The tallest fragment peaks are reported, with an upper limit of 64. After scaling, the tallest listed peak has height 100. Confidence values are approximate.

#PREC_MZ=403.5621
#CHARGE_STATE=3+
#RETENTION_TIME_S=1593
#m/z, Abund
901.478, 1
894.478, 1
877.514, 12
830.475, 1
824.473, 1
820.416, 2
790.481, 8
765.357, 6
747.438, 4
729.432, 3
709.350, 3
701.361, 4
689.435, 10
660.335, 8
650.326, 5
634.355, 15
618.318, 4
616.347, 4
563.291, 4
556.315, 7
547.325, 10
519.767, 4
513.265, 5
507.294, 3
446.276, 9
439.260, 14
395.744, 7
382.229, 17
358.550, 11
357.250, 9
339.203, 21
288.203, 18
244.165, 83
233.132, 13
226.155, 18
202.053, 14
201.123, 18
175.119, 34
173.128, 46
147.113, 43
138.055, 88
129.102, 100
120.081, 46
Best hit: AM[Oxidation]LSTGFKIPK
Confidence: secure
Mods: oxidation on M2
Formula: C55H93N13O15S
Monoisotopic mass: 1207.6635 Da
Explained intensity: 53%
Cleavages seen: 6 of 10
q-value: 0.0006
Taxon: Homo sapiens
Observed mass: 1207.664 Da
Peaks accounted for:
120.081  F immonium
129.102  y1-H2O+
147.113  y1+
226.155  y2-H2O+
244.165  y2+
357.250  y3+
382.229  parent-CH4SO+++
395.744  y7++
439.260  y8++
446.276  internal-GFKI
513.265  b6-CH4SO+
660.335  b7-CH4SO+
689.435  y6+
790.481  y7+
877.514  y8+

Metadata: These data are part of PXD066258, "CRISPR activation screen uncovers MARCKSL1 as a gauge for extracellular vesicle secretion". The sample analysed here came from Homo sapiens. TurboID streptavidin pull-down gel bands; reduction, alkylation, in-gel trypsin digestion. Enzyme: trypsin. The fragments were produced by HCD.